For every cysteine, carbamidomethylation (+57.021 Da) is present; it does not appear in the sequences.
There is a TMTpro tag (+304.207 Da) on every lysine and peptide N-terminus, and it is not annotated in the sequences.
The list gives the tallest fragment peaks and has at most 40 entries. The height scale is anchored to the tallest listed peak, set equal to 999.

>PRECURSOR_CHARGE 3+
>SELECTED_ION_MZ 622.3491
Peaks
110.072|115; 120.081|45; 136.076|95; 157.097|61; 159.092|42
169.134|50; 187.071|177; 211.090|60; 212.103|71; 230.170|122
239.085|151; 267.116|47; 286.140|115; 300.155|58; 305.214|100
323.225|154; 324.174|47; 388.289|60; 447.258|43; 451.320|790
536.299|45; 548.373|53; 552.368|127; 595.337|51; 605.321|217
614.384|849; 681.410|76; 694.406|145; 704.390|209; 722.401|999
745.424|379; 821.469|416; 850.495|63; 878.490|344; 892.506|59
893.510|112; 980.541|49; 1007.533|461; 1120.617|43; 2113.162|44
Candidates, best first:
1) SSGSVVGELMYK (99%)
PTMs: only the fixed ones
Formula: C70[13C]14H139N15[15N]4O25S
Calculated mass: 1864.0261 Da
Precursor mass error: -0.4 ppm
Intensity explained: 78%
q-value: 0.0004
Protein match: Calcium-binding mitochondrial carrier protein Aralar1 (SLC25A12, A0A9F2QY69)
Protein positions: 360-371
Species: Python bivittatus
Ion assignments: immonium Y (136.076) | int. VG (157.097) | int. GE (187.071) | int. VGE (286.140) | int. GEL (300.155) | cleaved tag (305.214) | y1 (451.320) | b3 (536.299) | b4-H2O (605.321) | y2 (614.384) | a5 (694.406) | b5-H2O (704.390) | b5 (722.401) | y3 (745.424) | b6 (821.469) | a7 (850.495) | b7 (878.490) | b8 (1007.533) | b9 (1120.617)

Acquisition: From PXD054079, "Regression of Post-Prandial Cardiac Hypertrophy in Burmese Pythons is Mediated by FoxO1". The sample under study is from Python bivittatus. Recorded for this sample: material: heart ventricle tissue; mixed: pooled feeding timepoints (TMT multiplex). The digesting enzyme was trypsin. MS/MS acquired on Q Exactive HF-X. Where isotope peaks gave a fragment's charge, it was converted to its singly charged m/z.